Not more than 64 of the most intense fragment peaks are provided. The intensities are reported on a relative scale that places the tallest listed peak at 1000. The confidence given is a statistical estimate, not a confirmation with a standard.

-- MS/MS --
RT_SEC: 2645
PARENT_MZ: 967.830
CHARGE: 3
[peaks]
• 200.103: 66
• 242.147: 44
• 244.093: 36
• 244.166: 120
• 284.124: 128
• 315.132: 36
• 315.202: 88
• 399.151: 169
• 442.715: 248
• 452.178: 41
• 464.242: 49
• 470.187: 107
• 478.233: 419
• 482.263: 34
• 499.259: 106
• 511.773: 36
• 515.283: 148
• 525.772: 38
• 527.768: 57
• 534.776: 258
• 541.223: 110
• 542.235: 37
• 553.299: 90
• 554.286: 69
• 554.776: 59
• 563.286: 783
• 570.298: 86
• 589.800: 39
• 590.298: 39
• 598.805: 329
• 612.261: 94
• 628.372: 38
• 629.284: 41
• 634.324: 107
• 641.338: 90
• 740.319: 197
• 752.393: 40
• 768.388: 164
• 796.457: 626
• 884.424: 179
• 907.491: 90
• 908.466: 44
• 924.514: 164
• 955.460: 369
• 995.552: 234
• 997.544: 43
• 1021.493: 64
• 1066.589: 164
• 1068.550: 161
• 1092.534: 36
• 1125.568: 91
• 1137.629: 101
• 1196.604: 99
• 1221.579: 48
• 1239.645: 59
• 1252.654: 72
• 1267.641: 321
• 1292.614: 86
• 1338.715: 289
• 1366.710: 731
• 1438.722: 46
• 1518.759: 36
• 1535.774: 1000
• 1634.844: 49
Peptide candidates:
  RAAAEAAQDALGAAVPADDAAAQPAIAEAPK | 0.99
Mods: none | Formula: C123H201N37O44 | Calculated monoisotopic mass: 2900.4628 Da | Bonds covered: 21 of 30 | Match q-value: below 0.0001 | Protein's organism: Frankia alni | Order not shown by the fragments: R1-E5, Q8-D9, A17-D18, P24-A25, A27-E28, P30-K31
Ions assigned:
| m/z | ion |
|---|---|
| 244.166 | y2 |
| 315.202 | y3 |
| 515.283 | y5 |
| 628.372 | y6 |
| 796.457 | y8 |
| 924.514 | y9 |
| 995.552 | y10 |
| 1066.589 | y11 |
| 1137.629 | y12 |
| 1252.654 | y13 |
| 1438.722 | y15 |
| 1535.774 | y16 |
| 768.388 | y16^2 |
| 1634.844 | y17 |
| 499.259 | b5 |
| 570.298 | b6 |
| 641.338 | b7 |
| 884.424 | b9 |
| 442.715 | b9^2 |
| 955.460 | b10 |
| 478.233 | b10^2 |
| 1068.550 | b11 |
| 534.776 | b11^2 |
| 1125.568 | b12 |
| 563.286 | b12^2 |
| 1196.604 | b13 |
| 598.805 | b13^2 |
| 1267.641 | b14 |
| 634.324 | b14^2 |
| 1366.710 | b15 |
| 907.491 | y9-NH3 |
| 908.466 | y20-H2O^2 |
| 525.772 | b11-H2O^2 |
| 554.286 | b12-H2O^2 |
| 554.776 | b12-NH3^2 |
| 589.800 | b13-H2O^2 |
| 1239.645 | a14 |
| 1338.715 | a15 |
| 200.103 | internal-AQ |
| 244.093 | internal-QD |
| 284.124 | internal-PAD |
| 315.132 | internal-AQD |
| 399.151 | internal-PADD |
| 470.187 | internal-PADDA |
| 482.263 | internal-PAIAE |
| 541.223 | internal-PADDAA |
| 553.299 | internal-PAIAEA |
| 590.298 | b13-H2O^2+i |

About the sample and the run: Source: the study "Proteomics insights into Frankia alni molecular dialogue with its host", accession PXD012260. Organism(s): Frankia alni ACN14a. The sample: strain: ACN14a. Protease used: trypsin. The spectra were recorded on Q Exactive.